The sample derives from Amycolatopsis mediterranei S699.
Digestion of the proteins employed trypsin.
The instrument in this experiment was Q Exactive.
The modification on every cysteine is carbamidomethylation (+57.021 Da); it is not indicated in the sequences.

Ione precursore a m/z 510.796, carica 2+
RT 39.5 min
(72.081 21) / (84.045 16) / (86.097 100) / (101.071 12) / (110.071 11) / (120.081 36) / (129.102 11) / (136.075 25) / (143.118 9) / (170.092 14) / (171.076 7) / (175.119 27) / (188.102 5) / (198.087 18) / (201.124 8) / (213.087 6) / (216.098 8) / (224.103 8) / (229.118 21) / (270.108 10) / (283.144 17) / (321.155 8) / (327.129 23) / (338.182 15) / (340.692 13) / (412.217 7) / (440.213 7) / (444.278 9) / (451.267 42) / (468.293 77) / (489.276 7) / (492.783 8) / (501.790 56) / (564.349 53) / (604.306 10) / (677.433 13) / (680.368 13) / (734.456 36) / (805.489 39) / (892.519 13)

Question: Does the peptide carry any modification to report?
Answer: No, there is none to report.

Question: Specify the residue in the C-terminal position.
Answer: Arginine, R.

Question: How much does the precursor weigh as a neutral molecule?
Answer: A neutral mass of 1019.577 Da follows from (m/z − 1.00728) × 2.

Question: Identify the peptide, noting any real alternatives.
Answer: QSAGLLLYR (99%)

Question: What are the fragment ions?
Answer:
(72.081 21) ? / (84.045 16) imm. Q-NH3 / (86.097 100) imm. L/I / (101.071 12) a1 / (110.071 11) ? / (120.081 36) ? / (129.102 11) ? / (136.075 25) imm. Y / (143.118 9) ? / (170.092 14) ? / (171.076 7) ? / (175.119 27) y1 / (188.102 5) a2 / (198.087 18) b2-H2O / (201.124 8) ? / (213.087 6) ? / (216.098 8) b2 / (224.103 8) ? / (229.118 21) ? / (270.108 10) b3-NH3 / (283.144 17) ? / (321.155 8) y2-NH3 / (327.129 23) b4-NH3 / (338.182 15) y2 / (340.692 13) ? / (412.217 7) ? / (440.213 7) b5-NH3 / (444.278 9) ? / (451.267 42) y3 / (468.293 77) ? / (489.276 7) ? / (492.783 8) ? / (501.790 56) precursor-H2O^2 / (564.349 53) y4 / (604.306 10) ? / (677.433 13) y5 / (680.368 13) ? / (734.456 36) y6 / (805.489 39) y7 / (892.519 13) y8

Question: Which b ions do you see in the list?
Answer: b2.

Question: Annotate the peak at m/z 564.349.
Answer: The peak at m/z 564.349 is the ion y4, which here means the last 4 residues (LLYR), charge 1+.